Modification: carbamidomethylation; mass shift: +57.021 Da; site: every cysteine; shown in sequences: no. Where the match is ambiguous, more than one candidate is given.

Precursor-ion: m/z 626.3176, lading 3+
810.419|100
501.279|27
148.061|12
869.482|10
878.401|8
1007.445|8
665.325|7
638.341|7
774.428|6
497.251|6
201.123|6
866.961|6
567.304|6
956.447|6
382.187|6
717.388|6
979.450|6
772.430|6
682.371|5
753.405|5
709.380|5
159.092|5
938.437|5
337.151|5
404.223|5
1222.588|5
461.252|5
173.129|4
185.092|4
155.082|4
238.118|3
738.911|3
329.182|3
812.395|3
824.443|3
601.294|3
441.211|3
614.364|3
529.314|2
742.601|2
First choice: (-17.03)-QPQKEAFSGPAAGKPFHP, probability 90%
Modified residues: cyclisation to pyroglutamate on the N-terminus; Formula: C87H125N23O24; Precursor mass error: +2.2 ppm; Cleavages seen: 8 of 17; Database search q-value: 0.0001; Species: Mus musculus; Stretches of unproven order: Q1-Q3, K4-A6, S8-G9, G13-K14, P15-P18
Peak assignments: {"b3": 337.151, "y3-H2O": 382.187, "b8-H2O++": 441.211, "y9++": 461.252, "y4": 497.251, "b6": 665.325, "y6": 682.371, "y7": 753.405, "b7": 812.395, "y8": 824.443, "b9-H2O": 938.437, "b9": 956.447}

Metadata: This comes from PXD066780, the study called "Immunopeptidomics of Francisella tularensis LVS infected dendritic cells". Undigested sample; no protease applied. The data come from Q Exactive.